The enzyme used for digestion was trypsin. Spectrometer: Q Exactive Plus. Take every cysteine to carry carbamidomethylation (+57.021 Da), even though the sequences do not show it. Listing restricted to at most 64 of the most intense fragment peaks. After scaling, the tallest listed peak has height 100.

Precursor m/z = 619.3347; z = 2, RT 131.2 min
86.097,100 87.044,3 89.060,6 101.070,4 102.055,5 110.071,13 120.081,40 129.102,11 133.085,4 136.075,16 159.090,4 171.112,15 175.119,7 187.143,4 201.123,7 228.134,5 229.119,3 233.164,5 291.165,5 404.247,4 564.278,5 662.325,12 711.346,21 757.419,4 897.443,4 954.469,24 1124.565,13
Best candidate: IGLGSVFCLSGK
Probability: 99%
Molecular formula: C55H92N14O16S | Calculated mass: 1236.6536 Da | Precursor error: +1.0 ppm | Cleavages seen: 8 of 11 | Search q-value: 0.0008
Assigned peaks: immonium L/I at 86.097; immonium F at 120.081; y1-18 at 129.102; b2 at 171.112; internal LS at 201.123; internal GLG at 228.134; y3 at 291.165; y4 at 404.247; y5 at 564.278; y6 at 711.346; y8 at 897.443; y9 at 954.469; y11 at 1124.565